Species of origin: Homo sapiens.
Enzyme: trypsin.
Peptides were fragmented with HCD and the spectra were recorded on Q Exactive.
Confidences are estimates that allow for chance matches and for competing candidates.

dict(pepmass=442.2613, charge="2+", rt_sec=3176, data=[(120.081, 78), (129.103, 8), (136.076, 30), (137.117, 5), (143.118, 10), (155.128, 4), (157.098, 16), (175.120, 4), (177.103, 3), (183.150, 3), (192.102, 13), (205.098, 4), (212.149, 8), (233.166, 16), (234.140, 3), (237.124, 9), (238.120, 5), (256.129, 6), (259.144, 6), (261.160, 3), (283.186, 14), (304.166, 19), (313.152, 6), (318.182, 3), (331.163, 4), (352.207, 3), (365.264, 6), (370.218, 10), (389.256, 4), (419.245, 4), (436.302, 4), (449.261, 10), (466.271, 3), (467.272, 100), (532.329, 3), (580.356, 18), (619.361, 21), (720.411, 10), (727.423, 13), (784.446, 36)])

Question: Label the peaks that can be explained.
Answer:
ion	m/z
F immonium	120.08
a2	129.10
y1-H2O	137.12
y1	155.13
b2	157.10
internal GF-CO	177.10
internal GF	205.10
y2	212.15
internal FL-CO	233.17
y5++	234.14
internal PSA-H2O	238.12
internal PSA	256.13
internal FL	261.16
y3	283.19
b3	304.17
internal PSAG	313.15
internal GFL	318.18
y4-H2O	352.21
y4	370.22
y5-H2O	449.26
y5	467.27
y6	580.36
y7	727.42
y8	784.45

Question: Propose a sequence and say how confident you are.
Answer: VGFLPSAGK(+8)
Est. probability: 0.99
Lower-ranked matches: -

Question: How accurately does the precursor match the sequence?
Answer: From the calculated m/z, 442.2600, an error of +2.9 ppm follows.